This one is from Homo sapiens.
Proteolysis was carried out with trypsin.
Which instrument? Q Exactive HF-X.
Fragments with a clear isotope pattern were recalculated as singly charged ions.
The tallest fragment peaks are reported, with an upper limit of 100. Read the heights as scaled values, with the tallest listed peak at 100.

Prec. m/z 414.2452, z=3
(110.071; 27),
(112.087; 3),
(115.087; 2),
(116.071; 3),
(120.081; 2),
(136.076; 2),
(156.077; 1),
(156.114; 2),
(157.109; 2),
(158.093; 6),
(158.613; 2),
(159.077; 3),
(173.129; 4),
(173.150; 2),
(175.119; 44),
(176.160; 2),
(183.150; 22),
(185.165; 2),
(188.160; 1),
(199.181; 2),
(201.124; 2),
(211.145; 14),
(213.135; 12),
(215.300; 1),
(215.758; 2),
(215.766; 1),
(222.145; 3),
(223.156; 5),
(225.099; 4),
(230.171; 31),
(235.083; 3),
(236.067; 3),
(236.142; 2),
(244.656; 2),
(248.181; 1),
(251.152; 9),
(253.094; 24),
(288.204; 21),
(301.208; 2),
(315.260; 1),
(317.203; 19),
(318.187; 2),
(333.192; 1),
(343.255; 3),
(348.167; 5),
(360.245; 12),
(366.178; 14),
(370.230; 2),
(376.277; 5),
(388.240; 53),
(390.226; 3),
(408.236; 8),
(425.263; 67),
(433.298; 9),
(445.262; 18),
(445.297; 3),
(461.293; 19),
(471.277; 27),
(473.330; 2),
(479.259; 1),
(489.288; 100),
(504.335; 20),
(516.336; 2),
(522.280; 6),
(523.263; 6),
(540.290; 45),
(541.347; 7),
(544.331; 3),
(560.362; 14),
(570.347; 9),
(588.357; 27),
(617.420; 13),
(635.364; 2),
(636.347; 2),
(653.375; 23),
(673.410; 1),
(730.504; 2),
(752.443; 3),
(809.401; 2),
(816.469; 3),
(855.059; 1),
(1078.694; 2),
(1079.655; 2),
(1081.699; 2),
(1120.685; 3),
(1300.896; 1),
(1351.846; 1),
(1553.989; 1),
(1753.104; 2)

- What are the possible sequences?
  1. (+229.16)-SATVIDHLR 99%

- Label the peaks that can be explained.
  489.29: b3+ | 425.26: y3+ | 388.24: b2+ | 540.29: y4+ | 175.12: y1+ | 230.17: tag ion | 110.07: H immonium | 588.36: b4+ | 471.28: b3-H2O+ | 253.09: int DH | 653.38: y5+ | 288.20: y2+ | 461.29: a3+ | 317.20: b1+ | 366.18: int IDH | 560.36: a4+ | 213.14: y3++ | 360.25: a2+ | 570.35: b4-H2O+ | 251.15: int HL | 522.28: y4-H2O+ | 158.09: y1-NH3+ | 523.26: y4-NH3+ | 223.16: int HL-CO | 173.13: int TV-CO | 225.10: int DH-CO | 112.09: R-NH3 immonium | 752.44: y6+ | 816.47: b6+ | 636.35: y5-NH3+ | 635.36: y5-H2O+ | 318.19: y5-H2O++ | 201.12: int TV | 370.23: b2-H2O+ | 157.11: y1-H2O+ | 479.26: int IDHL